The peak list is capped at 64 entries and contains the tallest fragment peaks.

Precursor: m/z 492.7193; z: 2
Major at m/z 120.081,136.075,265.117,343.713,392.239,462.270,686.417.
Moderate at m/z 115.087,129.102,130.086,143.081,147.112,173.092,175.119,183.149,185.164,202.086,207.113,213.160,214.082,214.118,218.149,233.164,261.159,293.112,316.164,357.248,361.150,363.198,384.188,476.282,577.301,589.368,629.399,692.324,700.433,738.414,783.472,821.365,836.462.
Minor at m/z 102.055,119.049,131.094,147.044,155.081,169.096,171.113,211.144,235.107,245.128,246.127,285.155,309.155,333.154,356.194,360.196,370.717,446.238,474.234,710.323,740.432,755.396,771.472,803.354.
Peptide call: YEDDPFAK
Certainty: confident, 99%
Not ruled out: none
Mass error: +0.4 ppm; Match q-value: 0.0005; Measured neutral mass: 983.424 Da
Fragment annotation:
147.112  y1
218.149  y2
462.270  y4
577.301  y5
692.324  y6
821.365  y7
293.112  b2
129.102  y1-H2O
130.086  y1-NH3
803.354  y7-H2O
265.117  a2
245.128  int(PF)
316.164  int(PFA)
102.055  imm. E
120.081  imm. F
136.075  imm. Y
Probable second peptide in the scan: AAAAAALAGVAK, charge 2, m/z 492.80; its peaks: b2 143.081, b3 214.118, b4 285.155, b5 356.194, y7 629.399, y8 700.433, y9 771.472

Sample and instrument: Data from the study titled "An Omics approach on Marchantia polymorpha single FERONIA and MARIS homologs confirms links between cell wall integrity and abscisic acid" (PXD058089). In terms of species, the sample is from Marchantia polymorpha. Sample conditions: run type: fraction series; material: thallus with rhizoids; pooled conditions: Tak-1, Tak-2, Mpfer-1, Mpmri-1; extract: strong cation exchange fractionation; fraction: SCX fraction 5. The protein sample was treated with trypsin for digestion. The measurements used Q Exactive Plus as the mass spectrometer and HCD for fragmentation.